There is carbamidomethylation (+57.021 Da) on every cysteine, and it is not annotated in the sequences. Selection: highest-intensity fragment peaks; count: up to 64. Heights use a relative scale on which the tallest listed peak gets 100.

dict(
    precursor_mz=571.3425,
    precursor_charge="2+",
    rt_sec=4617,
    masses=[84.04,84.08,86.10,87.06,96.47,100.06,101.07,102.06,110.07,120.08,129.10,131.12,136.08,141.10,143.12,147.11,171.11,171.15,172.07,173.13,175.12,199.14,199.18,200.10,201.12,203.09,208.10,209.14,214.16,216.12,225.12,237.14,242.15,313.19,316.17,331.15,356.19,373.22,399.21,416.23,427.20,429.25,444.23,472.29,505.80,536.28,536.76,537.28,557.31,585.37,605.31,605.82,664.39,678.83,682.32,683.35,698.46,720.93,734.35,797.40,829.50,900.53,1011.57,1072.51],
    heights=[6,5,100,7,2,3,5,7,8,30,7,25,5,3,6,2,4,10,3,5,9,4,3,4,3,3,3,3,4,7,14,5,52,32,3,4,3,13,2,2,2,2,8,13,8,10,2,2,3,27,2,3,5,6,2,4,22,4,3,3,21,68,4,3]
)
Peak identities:
* 175.12 = y1
* 373.22 = y3
* 472.29 = y4
* 585.37 = y5
* 698.46 = y6
* 829.50 = y7
* 900.53 = y8
* 242.15 = b2
* 313.19 = b3
* 444.23 = b4
* 557.31 = b5
* 356.19 = y3-NH3
* 1011.57 = y9-NH3
* 505.80 = y9-H2O²⁺
* 225.12 = b2-NH3
* 427.20 = b4-NH3
* 214.16 = a2
* 416.23 = a4
* 200.10 = int QA
* 203.09 = int AM
* 316.17 = int AMI
* 331.15 = int QAM
* 429.25 = int AMII
* 84.04 = imm Q-NH3
* 86.10 = imm L/I
* 101.07 = imm Q
Assignment: IQAMIIVPTR
Conf.: 0.99
Chemical formula: C51H92N14O13S
Theoretical neutral mass: 1140.6689 Da
Mass error: +1.4 ppm
Share of listed intensity explained: 67%
Cleavages seen: 7 of 9
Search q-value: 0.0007
From protein: RNA helicase (WBGene00092157, A0A8R1Y4V8)
Taxon: Pristionchus pacificus

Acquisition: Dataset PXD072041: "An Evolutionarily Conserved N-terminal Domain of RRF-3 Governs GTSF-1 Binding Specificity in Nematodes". The study covers Caenorhabditis briggsae and Pristionchus pacificus. Experimental condition: material: whole animals (gravid adults); genotype: wild type; treatment: IgG control (rabbit IgG); time: adult; extract: immunoprecipitation. Proteins were subjected to digestion with trypsin. How were the spectra acquired? On Q Exactive Plus, using HCD.